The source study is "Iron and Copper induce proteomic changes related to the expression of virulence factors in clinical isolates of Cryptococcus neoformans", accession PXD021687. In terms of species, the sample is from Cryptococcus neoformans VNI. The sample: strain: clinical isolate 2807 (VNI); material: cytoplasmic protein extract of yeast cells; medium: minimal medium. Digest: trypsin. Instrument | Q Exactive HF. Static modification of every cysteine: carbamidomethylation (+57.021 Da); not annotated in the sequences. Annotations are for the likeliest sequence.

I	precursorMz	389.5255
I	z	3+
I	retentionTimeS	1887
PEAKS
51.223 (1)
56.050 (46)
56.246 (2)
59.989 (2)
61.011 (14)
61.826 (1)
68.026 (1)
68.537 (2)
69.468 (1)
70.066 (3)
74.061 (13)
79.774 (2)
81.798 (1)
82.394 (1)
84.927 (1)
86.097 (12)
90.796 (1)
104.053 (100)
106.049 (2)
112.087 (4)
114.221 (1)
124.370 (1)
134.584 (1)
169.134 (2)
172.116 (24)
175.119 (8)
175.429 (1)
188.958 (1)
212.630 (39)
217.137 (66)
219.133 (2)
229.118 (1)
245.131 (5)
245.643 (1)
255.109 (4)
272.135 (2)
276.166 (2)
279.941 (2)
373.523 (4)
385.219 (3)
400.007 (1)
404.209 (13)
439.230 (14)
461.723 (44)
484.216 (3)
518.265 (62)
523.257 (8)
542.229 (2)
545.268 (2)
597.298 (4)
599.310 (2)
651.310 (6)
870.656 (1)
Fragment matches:
175.119 y(1)
276.166 y(2)
439.230 y(3)
651.310 y(5)
404.209 y(6)²⁺
461.723 y(7)²⁺
518.265 y(8)²⁺
245.131 b(2)
217.137 a(2)
229.118 internal ID
272.135 internal DR
385.219 internal IDR
484.216 internal DRPD
70.066 immonium P
74.061 immonium T
86.097 immonium L/I
104.053 immonium M
112.087 immonium R-NH3
Call: MIDRPDYTR
Confidence in the match: secure
PTMs: none
Formula: C49H79N15O16S
Theoretical neutral mass: 1165.5550 Da
Precursor mass error: -0.3 ppm
Matched intensity: 66%
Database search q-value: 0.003
Protein: Glucose-methanol-choline oxidoreductase (CNAG_05258, J9VS38)
Observed mass: 1165.555 Da